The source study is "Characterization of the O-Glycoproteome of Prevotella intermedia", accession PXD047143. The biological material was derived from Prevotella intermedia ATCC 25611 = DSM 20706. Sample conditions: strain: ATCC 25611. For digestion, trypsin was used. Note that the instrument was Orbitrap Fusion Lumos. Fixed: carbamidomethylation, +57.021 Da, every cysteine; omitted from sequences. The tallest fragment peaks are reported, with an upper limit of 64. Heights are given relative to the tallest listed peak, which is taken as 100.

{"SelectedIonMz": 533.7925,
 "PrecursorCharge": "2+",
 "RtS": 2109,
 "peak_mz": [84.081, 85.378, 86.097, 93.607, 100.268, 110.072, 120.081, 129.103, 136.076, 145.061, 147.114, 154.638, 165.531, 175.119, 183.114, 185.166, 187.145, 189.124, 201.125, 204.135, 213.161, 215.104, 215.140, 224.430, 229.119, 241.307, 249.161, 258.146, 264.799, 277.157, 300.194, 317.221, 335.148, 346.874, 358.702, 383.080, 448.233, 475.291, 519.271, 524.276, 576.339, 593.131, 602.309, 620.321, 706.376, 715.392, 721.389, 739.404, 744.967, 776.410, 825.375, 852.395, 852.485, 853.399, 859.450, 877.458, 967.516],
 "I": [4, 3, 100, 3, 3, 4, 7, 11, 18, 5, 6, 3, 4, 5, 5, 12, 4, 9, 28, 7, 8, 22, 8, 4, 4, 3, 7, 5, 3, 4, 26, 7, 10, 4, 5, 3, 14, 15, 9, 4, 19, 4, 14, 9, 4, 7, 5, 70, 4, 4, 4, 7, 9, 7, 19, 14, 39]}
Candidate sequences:
  VDIYTGTLGK (99%)
Modified residues: none
Monoisotopic mass: 1065.5706 Da
Mass error: -0.2 ppm
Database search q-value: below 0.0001
Organism: Prevotella intermedia
Residues whose order the peaks leave open: G6-T7
Fragment annotation: {"y1": 147.114, "y2": 204.135, "y3": 317.221, "y5": 475.291, "y6": 576.339, "y7": 739.404, "y8": 852.485, "y9": 967.516, "b2": 215.104, "y1-H2O": 129.103, "y7-H2O": 721.389, "a3": 300.194, "int. TL-CO": 187.145, "int. DI-CO": 201.125, "int. TL": 215.140, "int. DI": 229.119, "int. IY-CO": 249.161, "int. IY": 277.157, "imm. K-NH3": 84.081, "imm. L/I": 86.097, "imm. Y": 136.076}